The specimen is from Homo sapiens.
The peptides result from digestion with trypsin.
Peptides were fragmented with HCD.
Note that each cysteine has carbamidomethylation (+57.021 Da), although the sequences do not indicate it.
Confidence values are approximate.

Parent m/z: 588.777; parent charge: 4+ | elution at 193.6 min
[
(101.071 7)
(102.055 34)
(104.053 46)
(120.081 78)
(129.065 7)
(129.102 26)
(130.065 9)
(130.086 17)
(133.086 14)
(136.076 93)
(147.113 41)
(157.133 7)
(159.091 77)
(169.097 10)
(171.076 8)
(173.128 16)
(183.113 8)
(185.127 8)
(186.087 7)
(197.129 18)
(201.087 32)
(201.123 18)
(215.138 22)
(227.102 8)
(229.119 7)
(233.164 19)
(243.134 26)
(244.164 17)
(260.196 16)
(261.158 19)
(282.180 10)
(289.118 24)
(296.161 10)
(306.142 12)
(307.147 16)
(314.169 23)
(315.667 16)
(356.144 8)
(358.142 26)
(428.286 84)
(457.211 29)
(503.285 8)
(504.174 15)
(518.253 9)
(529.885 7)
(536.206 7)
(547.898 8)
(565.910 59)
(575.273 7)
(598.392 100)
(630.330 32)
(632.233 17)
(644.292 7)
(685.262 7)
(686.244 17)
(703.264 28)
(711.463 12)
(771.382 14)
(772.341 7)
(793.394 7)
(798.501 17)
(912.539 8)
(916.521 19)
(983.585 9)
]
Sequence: QDMEQAMTSSEMANSLGLPALK - confident
PTMs: none
Monoisotopic mass: 2351.0807 Da
Share of listed intensity explained: 36%
Bonds covered: 10 of 21
Protein's organism: Homo sapiens
Precursor neutral mass: 2351.079 Da
Order not shown by the fragments: Q1-E4, M7-M12, S15-L16, G17-L18, P19-A20
Fragment assignments: a1 (101.071), imm(E) (102.055), imm(M) (104.053), y1-18 (129.102), y1-17 (130.086), y1 (147.113), y2 (260.196), LPA internal (282.180), y4 (428.286), b4 (504.174), y6 (598.392), b5 (632.233), b6-18 (685.262), b6-17 (686.244), b6 (703.264), y8 (798.501), y9 (912.539), y10 (983.585)